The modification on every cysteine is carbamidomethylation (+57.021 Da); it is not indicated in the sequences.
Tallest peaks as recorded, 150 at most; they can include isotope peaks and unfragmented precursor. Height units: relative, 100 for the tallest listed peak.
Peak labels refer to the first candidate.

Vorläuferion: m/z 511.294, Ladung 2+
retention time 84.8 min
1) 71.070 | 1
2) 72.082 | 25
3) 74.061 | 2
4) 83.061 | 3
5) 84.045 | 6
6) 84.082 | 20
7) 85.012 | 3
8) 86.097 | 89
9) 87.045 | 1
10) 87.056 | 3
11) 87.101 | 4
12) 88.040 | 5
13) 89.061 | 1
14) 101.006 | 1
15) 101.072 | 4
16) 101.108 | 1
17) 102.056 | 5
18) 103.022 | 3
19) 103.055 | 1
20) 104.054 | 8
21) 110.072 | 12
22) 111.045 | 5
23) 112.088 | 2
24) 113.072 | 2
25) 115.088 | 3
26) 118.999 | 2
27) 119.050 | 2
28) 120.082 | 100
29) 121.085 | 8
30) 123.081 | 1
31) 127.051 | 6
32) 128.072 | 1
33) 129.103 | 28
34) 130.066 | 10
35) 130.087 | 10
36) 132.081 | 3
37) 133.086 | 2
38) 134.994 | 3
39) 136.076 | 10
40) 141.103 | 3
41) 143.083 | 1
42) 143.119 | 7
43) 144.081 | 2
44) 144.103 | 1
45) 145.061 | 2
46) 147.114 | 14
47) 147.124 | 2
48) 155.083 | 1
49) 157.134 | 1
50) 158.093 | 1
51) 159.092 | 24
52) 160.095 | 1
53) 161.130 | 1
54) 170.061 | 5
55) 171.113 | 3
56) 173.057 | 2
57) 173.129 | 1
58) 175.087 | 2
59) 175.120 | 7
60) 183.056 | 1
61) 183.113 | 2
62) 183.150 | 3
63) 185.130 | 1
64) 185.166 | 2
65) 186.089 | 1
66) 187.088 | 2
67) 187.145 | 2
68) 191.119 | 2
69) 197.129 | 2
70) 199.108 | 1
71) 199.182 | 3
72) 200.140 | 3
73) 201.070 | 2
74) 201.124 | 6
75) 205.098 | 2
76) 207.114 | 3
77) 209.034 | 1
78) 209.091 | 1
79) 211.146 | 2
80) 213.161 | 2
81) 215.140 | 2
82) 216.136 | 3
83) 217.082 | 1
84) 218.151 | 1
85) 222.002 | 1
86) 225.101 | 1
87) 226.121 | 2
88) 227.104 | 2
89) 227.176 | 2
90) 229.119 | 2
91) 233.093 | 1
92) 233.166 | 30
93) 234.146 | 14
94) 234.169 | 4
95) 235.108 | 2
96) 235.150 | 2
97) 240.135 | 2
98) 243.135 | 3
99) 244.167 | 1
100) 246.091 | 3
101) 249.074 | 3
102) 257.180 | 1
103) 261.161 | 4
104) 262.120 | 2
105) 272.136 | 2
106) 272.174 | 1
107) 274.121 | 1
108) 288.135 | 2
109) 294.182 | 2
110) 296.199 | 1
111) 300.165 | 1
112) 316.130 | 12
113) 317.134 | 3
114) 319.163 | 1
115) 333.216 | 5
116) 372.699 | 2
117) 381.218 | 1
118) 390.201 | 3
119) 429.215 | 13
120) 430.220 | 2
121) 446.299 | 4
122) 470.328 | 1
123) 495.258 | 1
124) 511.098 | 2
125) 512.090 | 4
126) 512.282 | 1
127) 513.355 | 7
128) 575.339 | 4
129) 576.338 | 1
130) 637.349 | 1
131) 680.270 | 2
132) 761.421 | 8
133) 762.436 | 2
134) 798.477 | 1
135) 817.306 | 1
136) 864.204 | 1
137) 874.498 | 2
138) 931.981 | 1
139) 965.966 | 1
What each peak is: 147.114 y1+ +K | 234.146 y2+ +S | 333.216 y3+ +V | 446.299 y4+ +L | 575.339 y5+ +E | 761.421 y6+ +W | 381.218 y6++ | 874.498 y7+ +L | 261.161 b2+ +FL | 129.103 y1-H2O+ | 130.087 y1-NH3+ | 216.136 y2-H2O+ | 215.140 y4-NH3++ | 372.699 y6-NH3++ | 233.166 a2+ | 185.166 int. LV-CO | 213.161 int. LV | 243.135 int. EL | 288.135 int. WE-CO | 316.130 int. WE | 429.215 int. LWE | 72.082 imm. V | 84.045 imm. E-H2O | 84.082 imm. K-NH3 | 86.097 imm. L/I | 101.108 imm. K | 102.056 imm. E | 120.082 imm. F | 159.092 imm. W | 87.101 imm. L/I M+1 | 121.085 imm. F M+1 | 160.095 imm. W M+1 | 234.169 a2+ M+1 | 235.150 y2+ M+1 | 317.134 int. WE M+1 | 430.220 int. LWE M+1 | 576.338 y5+ M+1
Sequence: FLWELVSK (0.99)
PTMs: none
Elemental formula: C51H76N10O12
Monoisotopic mass: 1020.5644 Da
Intensity explained: 64%
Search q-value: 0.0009
Protein match: histidine kinase (KsCSTR_18970, Q1Q2E8)
Protein's organism: Kuenenia stuttgartiensis

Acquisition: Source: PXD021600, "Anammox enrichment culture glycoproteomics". Species in the dataset: Candidatus Kuenenia stuttgartensis and Candidatus Brocadia sapporoensis. Sample conditions: material: enrichment culture biomass. Enzymatic digestion was performed using trypsin. The mass spectrometer used was Q Exactive, with HCD as the fragmentation method.